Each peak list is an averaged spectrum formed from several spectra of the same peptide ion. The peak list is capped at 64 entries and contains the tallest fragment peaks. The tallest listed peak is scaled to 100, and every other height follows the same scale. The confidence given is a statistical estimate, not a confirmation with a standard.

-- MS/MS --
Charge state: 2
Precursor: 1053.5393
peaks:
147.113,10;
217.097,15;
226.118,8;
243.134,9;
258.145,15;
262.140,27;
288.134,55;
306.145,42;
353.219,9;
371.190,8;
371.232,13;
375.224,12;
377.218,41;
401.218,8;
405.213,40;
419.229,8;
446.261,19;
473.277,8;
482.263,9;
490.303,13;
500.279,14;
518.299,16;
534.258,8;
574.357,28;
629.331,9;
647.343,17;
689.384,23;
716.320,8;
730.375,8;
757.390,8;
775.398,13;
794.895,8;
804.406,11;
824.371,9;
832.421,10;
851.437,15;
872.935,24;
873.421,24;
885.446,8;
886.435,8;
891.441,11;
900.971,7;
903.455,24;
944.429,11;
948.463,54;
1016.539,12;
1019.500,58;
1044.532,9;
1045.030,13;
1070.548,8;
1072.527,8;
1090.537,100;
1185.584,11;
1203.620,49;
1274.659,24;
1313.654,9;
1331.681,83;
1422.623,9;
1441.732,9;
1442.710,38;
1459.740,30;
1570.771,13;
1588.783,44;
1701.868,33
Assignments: 147.113 (y1+ +K), 262.140 (y2+ +D), 375.224 (y3+ +I), 446.261 (y4+ +A), 574.357 (y5+ +K), 689.384 (y6+ +D), 804.406 (y7+ +D), 891.441 (y8+ +S), 948.463 (y9+ +G), 1019.500 (y10+ +A), 1090.537 (y11+ +A), 1203.620 (y12+ +I), 1274.659 (y13+ +A), 1331.681 (y14+ +G), 1459.740 (y15+ +Q), 730.375 (y15++), 1588.783 (y16+ +E), 794.895 (y16++), 1701.868 (y17+ +L), 851.437 (y17++), 900.971 (y18++ +V), 306.145 (b3+ +FSA), 405.213 (b4+ +V), 518.299 (b5+ +L), 647.343 (b6+ +E), 775.398 (b7+ +Q), 832.421 (b8+ +G), 903.455 (b9+ +A), 1016.539 (b10+ +I), 1072.527 (y11-H2O+), 1441.732 (y15-H2O+), 1442.710 (y15-NH3+), 1570.771 (y16-H2O+), 217.097 (b2-H2O+), 288.134 (b3-H2O+), 629.331 (b6-H2O+), 757.390 (b7-H2O+), 885.446 (b9-H2O+), 886.435 (b9-NH3+), 1070.548 (b11-NH3+), 377.218 (a4+), 490.303 (a5+), 1044.532 (parent-H2O++), 1045.030 (parent-NH3++), 243.134 (int. LE), 258.145 (int. SAV), 371.190 (int. LEQ), 371.232 (int. SAVL)
Assignment: FSAVLEQGAIAAGSDDKAIDK
Confidence in the match: almost certain, 99%
Formula: C91H148N24O33
Backbone bonds with an ion: 18 of 20
Protein: Putative NAD(P)H nitroreductase YdjA (ydjA, P0ACY1)
Order not shown by the fragments: F1-A3

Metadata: Derived from Escherichia coli. The fragmentation method was HCD.